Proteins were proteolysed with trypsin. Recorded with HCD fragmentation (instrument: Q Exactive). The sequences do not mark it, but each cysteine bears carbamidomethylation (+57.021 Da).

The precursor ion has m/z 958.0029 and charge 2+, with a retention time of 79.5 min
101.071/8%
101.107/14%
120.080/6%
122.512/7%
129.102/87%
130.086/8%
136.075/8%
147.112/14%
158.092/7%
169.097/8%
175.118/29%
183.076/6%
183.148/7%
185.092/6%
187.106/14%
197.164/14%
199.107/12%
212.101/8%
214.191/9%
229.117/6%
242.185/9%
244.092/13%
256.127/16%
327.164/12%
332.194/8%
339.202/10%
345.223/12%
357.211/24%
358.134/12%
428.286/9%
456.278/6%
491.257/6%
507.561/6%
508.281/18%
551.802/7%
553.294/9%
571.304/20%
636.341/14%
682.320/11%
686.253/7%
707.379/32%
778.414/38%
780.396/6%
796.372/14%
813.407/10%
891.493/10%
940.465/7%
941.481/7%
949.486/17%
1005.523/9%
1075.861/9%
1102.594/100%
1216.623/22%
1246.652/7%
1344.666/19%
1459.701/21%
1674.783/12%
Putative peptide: KIDVDQNPNLAAQYGIR (confident)
Modifications: none
Formula: C83H135N25O27
Monoisotopic mass: 1913.9959 Da
Error: -2.4 ppm
Bond coverage: 13 of 16
Termini: one end was not made by the enzyme
Order not fixed by the main ion series: K1-I2, P8-N9, G15-I16
Assignments:
  175.118 y1
  345.223 y3
  508.281 y4
  636.341 y5
  707.379 y6
  778.414 y7
  891.493 y8
  1102.594 y10
  551.802 y10++
  1216.623 y11
  1459.701 y13
  242.185 b2
  357.211 b3
  456.278 b4
  571.304 b5
  813.407 b7
  158.092 y1-NH3
  491.257 y4-NH3
  339.202 b3-H2O
  553.294 b5-H2O
  796.372 b7-NH3
  101.107 a1
  214.191 a2
  428.286 a4
  949.486 precursor-NH3++
  212.101 internal NP
  229.117 internal ID
  244.092 internal DQ
  358.134 internal DQN
  101.071 immonium Q
  136.075 immonium Y